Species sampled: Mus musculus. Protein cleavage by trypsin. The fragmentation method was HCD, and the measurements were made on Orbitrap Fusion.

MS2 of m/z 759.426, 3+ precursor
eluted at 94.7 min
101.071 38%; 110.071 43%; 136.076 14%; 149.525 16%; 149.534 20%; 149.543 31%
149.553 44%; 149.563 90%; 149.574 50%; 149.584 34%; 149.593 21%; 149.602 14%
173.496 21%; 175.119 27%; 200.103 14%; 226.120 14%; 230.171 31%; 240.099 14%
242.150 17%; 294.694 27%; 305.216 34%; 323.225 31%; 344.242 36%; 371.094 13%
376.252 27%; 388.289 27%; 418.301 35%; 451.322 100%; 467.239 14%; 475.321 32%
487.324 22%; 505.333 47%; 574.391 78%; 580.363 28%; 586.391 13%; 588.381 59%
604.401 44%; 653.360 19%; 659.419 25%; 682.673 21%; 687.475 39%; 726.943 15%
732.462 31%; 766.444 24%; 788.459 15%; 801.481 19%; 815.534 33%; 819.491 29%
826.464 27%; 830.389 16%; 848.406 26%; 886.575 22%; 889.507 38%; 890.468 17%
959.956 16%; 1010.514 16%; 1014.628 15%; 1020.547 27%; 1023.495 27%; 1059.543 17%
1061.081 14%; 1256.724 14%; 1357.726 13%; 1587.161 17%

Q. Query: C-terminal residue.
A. K, lysine.

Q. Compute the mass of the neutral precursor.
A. 2275.256 Da, found by subtracting 1.00728 from the m/z and multiplying the difference by 3.

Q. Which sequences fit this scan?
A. [+304.2071]-AVVLQAQNQMTEAHK[+304.2071] [0.99]

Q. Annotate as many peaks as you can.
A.
| m/z | ion |
|---|---|
| 101.071 | imm(Q) |
| 110.071 | imm(H) |
| 294.694 | y2++ |
| 305.216 | tag ion |
| 376.252 | b1 |
| 451.322 | y1 |
| 475.321 | b2 |
| 574.391 | b3 |
| 588.381 | y2 |
| 659.419 | y3 |
| 687.475 | b4 |
| 788.459 | y4 |
| 815.534 | b5 |
| 886.575 | b6 |
| 889.507 | y5 |
| 1014.628 | b7 |
| 1020.547 | y6 |
| 1256.724 | b9 |

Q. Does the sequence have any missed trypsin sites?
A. None present.

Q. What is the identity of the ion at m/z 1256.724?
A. The peak at m/z 1256.724 comes from b9, that is, the first 9 residues (AVVLQAQNQ), charge 1+.